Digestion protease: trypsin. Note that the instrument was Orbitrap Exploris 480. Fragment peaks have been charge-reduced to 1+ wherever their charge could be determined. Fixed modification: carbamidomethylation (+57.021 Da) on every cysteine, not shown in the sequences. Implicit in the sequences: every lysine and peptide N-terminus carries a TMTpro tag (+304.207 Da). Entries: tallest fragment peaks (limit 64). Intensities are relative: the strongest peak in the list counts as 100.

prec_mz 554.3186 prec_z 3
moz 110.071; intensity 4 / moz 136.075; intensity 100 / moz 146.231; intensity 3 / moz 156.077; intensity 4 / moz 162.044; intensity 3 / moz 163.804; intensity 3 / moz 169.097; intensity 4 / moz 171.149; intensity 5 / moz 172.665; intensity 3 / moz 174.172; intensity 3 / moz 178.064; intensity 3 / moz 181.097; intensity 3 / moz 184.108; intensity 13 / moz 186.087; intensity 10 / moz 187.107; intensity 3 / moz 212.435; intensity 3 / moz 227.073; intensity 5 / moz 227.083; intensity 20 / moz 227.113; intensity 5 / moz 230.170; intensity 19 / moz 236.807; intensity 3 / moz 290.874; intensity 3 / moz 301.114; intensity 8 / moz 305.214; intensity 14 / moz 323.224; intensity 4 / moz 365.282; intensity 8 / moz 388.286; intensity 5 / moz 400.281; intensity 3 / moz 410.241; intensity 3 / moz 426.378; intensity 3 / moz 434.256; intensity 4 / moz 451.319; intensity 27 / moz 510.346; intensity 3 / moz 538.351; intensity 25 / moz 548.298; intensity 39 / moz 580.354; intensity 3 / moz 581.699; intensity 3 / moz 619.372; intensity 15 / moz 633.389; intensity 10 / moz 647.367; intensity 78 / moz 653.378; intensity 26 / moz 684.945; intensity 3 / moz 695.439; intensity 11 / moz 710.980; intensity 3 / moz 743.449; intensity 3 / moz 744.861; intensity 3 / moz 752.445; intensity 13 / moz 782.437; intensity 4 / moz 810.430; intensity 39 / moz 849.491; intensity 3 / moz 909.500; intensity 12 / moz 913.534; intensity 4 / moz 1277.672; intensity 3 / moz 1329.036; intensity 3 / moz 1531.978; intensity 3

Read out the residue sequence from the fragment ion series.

With a charge of 3+, the precursor at m/z 554.3186 amounts to 1659.934 Da as a neutral molecule.

y series, read from the C-terminus, starting from water plus a proton (19.018):
y1 451.319: +432.301 = K(+304.21)
y2 538.351: +87.032 = S
y3 653.378: +115.027 = D
y4 752.445: +99.067 = V
Going from the last y ion to the whole peptide (MH+): 908.50 = an unassigned stretch

Stepping through the b ions from the N-terminus, beginning from a proton (1.007):
b1 434.256: +433.249 = E with the terminal +304.21
b2 548.298: +114.042 = N
b3 647.367: +99.069 = V
b4 810.430: +163.063 = Y
b5 909.500: +99.070 = V

The peptide ENVYVVDSK is the match, with a theoretical mass of 1659.933 Da.

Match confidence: very strong
Labelled peaks: 136.075: imm. Y, 305.214: whole tag, 434.256: b1, 451.319: y1, 538.351: y2, 548.298: b2, 619.372: a3, 647.367: b3, 653.378: y3, 752.445: y4, 782.437: a4, 810.430: b4, 909.500: b5